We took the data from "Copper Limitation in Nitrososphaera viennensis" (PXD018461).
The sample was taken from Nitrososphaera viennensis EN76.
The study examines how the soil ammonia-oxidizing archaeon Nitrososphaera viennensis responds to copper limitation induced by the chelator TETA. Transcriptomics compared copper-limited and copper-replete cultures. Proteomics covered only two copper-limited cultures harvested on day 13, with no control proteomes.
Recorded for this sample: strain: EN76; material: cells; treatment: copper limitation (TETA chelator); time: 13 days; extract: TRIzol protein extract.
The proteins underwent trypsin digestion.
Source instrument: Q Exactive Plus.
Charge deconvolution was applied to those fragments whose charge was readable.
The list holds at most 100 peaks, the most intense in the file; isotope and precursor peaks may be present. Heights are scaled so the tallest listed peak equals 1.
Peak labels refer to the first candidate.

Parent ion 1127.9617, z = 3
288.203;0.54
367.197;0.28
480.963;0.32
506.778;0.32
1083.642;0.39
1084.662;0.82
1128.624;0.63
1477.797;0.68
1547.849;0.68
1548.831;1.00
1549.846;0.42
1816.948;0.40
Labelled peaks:
y2: 288.203
y10: 1083.642
b4: 367.197
b15: 1547.849
Sequence: [Gln->pyro-Glu]-QALAAIEDADRIIIAPGNPVSSIGPTLALKDIR
Estimated confidence: weak
Lower-ranked matches: none in contention
Observed mass: 3380.863 Da